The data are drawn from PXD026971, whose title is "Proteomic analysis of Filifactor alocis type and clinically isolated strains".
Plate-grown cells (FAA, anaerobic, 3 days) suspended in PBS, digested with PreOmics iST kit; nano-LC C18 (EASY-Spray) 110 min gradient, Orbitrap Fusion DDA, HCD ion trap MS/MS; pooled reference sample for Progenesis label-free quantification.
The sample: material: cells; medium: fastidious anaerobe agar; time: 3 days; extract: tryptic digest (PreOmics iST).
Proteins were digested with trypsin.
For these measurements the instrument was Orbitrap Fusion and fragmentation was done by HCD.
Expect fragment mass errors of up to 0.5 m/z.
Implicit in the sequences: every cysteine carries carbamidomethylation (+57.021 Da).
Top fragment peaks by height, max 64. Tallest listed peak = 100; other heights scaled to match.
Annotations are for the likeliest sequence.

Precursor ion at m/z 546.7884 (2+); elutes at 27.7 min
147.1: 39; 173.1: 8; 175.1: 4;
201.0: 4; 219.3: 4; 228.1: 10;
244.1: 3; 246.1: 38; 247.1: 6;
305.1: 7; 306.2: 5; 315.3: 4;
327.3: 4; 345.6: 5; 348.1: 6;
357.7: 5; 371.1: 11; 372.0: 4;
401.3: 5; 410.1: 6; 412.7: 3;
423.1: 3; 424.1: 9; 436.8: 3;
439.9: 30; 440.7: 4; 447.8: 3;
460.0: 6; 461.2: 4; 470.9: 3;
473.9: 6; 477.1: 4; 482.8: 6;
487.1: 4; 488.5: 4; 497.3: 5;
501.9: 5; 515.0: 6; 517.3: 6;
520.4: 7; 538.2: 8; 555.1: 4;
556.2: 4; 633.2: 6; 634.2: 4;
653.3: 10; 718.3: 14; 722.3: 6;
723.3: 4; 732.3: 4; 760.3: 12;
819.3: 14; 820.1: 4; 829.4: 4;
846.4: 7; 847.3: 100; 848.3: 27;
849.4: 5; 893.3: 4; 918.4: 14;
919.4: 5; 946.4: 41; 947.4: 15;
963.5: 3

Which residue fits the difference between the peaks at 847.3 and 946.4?
Gap of 99.1 observed, consistent with residue mass 99.1 for valine (V).

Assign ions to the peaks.
147.1  y1
246.1  y2
722.3  y6
439.9  y7(2+)
371.1  b3
718.3  b6
847.3  b7
424.1  b7(2+)
946.4  b8
228.1  y2-18
829.4  b7-18
819.3  a7
918.4  a8
723.3  y6 M+1
848.3  b7 M+1
947.4  b8 M+1

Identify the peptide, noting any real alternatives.
VDRPSYEVK 99%

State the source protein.
Small ribosomal subunit protein uS4 (rpsD, D6GQZ3), residues 144 to 152.

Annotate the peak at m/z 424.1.
m/z 424.1 corresponds to b7(2+), i.e. the first 7 residues (VDRPSYE), charge 2+.

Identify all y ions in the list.
y1, y2, y6 and y7.

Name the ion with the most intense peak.
m/z 847.3 = b7; the first 7 residues (VDRPSYE), charge 1+.